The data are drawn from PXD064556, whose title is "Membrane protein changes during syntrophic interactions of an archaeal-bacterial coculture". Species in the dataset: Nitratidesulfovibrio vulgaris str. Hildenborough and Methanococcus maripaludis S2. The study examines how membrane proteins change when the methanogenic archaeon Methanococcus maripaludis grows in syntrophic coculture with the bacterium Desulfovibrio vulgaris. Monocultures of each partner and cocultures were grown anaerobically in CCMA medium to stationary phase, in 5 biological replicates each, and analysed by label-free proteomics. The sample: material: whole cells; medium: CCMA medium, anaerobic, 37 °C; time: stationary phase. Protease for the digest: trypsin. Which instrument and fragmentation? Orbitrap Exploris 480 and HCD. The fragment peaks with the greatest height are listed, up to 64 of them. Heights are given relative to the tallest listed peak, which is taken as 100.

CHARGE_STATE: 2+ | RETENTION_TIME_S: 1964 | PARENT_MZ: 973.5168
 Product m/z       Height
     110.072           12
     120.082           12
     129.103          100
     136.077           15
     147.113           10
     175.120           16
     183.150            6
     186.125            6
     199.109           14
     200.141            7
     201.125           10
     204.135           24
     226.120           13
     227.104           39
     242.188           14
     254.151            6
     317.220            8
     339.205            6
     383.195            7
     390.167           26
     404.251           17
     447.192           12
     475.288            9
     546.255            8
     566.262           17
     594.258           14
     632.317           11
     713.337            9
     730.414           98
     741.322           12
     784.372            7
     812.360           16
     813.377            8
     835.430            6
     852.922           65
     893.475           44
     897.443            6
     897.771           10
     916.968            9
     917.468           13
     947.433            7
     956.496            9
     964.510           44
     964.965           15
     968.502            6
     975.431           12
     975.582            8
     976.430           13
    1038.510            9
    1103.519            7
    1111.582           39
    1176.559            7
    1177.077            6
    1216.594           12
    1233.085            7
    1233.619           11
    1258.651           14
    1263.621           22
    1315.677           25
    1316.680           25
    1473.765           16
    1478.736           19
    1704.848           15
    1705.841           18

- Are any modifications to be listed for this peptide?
  No, none to report.

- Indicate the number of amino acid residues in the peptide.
  Its length is 18 residues.

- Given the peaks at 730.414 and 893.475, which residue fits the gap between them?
  The separation is 163.061, consistent with tyrosine (Y) at residue mass 163.063.

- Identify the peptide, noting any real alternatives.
  LKPEYGFFAYPSAASLGK
Confidence: 99%

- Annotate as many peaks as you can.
  120.082 = Imm-F; 129.103 = y1-H2O; 136.077 = Imm-Y; 147.113 = y1; 186.125 = y2-H2O; 199.109 = int(PE-CO); 201.125 = int(SL); 204.135 = y2; 227.104 = int(PE); 242.188 = b2; 317.220 = y3; 390.167 = int(PEY); 404.251 = y4; 447.192 = int(PEYG); 475.288 = y5; 594.258 = int(PEYGF); 730.414 = y8; 741.322 = int(PEYGFF); 835.430 = b7; 852.922 = y16²⁺; 893.475 = y9; 916.968 = y17²⁺; 917.468 = y17²⁺ isotope; 964.510 = y10; 1111.582 = y11; 1216.594 = b10; 1258.651 = y12; 1315.677 = y13; 1316.680 = y13 isotope; 1478.736 = y14; 1704.848 = y16; 1705.841 = y16 isotope